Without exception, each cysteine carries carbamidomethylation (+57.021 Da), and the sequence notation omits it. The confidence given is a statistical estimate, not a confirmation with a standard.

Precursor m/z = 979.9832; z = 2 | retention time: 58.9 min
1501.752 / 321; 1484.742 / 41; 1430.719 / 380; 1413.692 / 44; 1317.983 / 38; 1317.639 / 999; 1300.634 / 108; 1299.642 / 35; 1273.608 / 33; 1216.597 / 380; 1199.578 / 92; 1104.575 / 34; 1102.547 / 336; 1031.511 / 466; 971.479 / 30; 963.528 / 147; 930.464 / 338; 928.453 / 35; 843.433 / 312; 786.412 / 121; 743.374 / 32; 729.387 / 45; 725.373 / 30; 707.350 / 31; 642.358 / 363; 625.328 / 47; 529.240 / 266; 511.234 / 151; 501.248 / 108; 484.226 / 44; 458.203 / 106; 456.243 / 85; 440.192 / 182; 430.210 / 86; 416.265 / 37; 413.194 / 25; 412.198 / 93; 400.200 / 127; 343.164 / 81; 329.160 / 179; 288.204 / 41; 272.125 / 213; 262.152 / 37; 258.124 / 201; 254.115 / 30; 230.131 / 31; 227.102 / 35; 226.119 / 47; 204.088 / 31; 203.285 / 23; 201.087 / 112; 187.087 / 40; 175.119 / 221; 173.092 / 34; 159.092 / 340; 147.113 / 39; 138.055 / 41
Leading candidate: EAAWAITNATSGGSPEQIR
Estimated probability: 0.99
Modifications: none; Error: +1.3 ppm; Explained intensity: 88%; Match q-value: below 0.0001; Protein match: Importin subunit alpha (DPMN_044997, A0A9D4D6W7); Location: 395-413; Measured neutral mass: 1957.952 Da; Stretches of unproven order: E1-A2, P15-E16
Ion assignments:
1317.639 y13
1031.511 y10
1430.719 y14
1216.597 y12
642.358 y5
159.092 Imm-W
930.464 y9
1102.547 y11
1501.752 y15
843.433 y8
529.240 b5
175.119 y1
272.125 b3
258.124 AW internal
440.192 b4-H2O
329.160 AAW internal
511.234 b5-H2O
400.200 AAWA internal
786.412 y7
201.087 b2
501.248 a5
458.203 b4
1199.578 y12-NH3
430.210 a4
625.328 y5-NH3
729.387 y6
1413.692 y14-NH3
288.204 y2
1484.742 y15-NH3
416.265 y3
1299.642 y13-H2O
227.102 PE internal
928.453 b9
173.092 a2
743.374 b7
707.350 y14-NH3++
230.131 AW-CO internal
971.479 p-NH3++
254.115 b3-H2O

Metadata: Taxonomy: Dreissena polymorpha. Cleaved with trypsin. Spectra from Q Exactive.